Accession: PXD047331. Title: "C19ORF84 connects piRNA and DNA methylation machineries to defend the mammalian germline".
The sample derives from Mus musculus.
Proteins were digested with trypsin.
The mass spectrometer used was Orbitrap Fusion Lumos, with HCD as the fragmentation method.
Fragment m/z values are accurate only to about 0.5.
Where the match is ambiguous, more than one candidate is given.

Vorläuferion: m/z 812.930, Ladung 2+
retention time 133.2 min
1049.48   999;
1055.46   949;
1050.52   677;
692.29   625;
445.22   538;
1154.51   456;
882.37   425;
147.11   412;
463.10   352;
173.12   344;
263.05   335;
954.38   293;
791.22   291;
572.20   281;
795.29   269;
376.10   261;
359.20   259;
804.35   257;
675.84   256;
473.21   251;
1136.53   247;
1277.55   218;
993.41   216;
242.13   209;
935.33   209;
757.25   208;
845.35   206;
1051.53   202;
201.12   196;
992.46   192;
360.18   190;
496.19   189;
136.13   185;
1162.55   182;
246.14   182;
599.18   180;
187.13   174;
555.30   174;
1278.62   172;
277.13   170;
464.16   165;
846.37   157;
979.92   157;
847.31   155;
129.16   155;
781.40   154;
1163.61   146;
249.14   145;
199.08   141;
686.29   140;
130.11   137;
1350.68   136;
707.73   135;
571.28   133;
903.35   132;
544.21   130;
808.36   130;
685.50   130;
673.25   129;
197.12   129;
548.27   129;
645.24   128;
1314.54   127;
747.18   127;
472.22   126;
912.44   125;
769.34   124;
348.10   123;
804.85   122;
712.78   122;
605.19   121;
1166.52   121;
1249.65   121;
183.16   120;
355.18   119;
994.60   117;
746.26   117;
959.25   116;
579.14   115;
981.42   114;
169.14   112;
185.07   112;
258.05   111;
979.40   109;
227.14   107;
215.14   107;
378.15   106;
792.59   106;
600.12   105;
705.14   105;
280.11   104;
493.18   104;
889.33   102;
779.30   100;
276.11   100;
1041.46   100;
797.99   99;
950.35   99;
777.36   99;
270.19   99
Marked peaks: 147.11 = y1 +K | 246.14 = y2 +V | 359.20 = y3 +L | 472.22 = y4 +I | 571.28 = y5 +V | 685.50 = y6 +N | 845.35 = y7 +C[+57.0215] | 992.46 = y8 +F | 1049.48 = y9 +G | 1162.55 = y10 +L | 1277.55 = y11 +D | 712.78 = y12++ +M[+15.9949] | 769.34 = y13++ +I | 201.12 = b2 +SI | 348.10 = b3 +M[+15.9949] | 463.10 = b4 +D | 445.22 = b4-H2O | 173.12 = a2 | 548.27 = a5 | 605.19 = a6 | 1050.52 = y9 isotope | 1163.61 = y10 isotope | 1278.62 = y11 isotope
Putative peptide: SIM[+15.9949]DLGFC[+57.0215]NVILVK (confidence 0.99)
PTMs: oxidation on M3 and carbamidomethylation on C8
Elemental formula: C72H121N17O21S2
Explained intensity: 31%
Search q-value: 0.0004
Protein: Glycerol-3-phosphate acyltransferase 2, mitochondrial (Gpat2, Q14DK4)
Protein positions: 66-79
Measured neutral mass: 1623.845 Da
Stretches of unproven order: none